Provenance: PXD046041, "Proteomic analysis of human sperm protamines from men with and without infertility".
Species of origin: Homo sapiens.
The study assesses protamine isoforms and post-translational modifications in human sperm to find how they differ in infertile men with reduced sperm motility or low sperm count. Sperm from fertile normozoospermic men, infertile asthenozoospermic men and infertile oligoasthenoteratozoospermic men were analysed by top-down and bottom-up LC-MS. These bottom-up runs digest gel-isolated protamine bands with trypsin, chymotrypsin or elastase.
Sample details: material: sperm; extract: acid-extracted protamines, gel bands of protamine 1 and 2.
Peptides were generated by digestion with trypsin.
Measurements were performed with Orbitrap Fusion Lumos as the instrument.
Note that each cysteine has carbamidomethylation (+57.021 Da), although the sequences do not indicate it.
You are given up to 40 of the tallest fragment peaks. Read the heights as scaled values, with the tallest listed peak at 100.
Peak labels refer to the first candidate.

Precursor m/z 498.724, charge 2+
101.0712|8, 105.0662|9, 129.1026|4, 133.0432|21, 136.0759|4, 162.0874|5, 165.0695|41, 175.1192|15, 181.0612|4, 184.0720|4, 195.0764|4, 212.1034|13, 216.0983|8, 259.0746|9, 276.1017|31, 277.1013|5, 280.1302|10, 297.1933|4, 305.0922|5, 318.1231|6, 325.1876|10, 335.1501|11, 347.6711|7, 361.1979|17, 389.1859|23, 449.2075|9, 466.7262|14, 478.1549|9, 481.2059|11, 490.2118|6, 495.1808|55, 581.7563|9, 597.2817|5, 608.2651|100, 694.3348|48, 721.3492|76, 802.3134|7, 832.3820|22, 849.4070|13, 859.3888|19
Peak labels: 175.12 -> y1+; 335.15 -> y2+; 495.18 -> y3+; 608.27 -> y4+; 721.35 -> y5+; 849.41 -> y6+; 276.10 -> b2+; 389.19 -> b3+; 318.12 -> y2-NH3+; 478.15 -> y3-NH3+; 832.38 -> y6-NH3+; 212.10 -> b2-CH4SO+; 259.07 -> b2-NH3+; 325.19 -> b3-CH4SO+; 466.73 -> precursor-CH4SO++; 490.21 -> precursor-NH3++; 101.07 -> immonium Q; 133.04 -> immonium C(cam)
Putative peptide: M[Oxidation]QIICCR, 0.99
Elemental formula: C38H69N13O12S3
Backbone bonds with an ion: 6 of 6
From protein: Acrosomal protein SP-10 (ACRV1, P26436)
Location: 251-257
Taxon: Homo sapiens
Order not shown by the fragments: none